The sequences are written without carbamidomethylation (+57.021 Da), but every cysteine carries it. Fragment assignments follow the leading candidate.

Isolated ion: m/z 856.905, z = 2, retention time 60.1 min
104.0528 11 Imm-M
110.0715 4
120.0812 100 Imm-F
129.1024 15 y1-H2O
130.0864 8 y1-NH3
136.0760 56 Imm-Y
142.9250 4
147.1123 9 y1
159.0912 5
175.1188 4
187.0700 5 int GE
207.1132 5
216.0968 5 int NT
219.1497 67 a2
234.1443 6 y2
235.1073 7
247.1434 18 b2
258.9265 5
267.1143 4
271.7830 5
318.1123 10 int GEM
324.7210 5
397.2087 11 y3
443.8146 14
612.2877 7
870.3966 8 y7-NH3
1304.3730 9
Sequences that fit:
- FVGEMYVQFNTYSK: 90%
Monoisotopic mass: 1711.7916 Da
Explained intensity: 81%
Cleavages seen: 4 of 13
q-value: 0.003
Observed mass: 1711.795 Da
Order not shown by the fragments: F1-V2, G3-T11

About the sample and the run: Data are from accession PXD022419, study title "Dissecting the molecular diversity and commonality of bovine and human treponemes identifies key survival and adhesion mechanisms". The protein sample was treated with trypsin for digestion. Acquisition instrument: Q Exactive.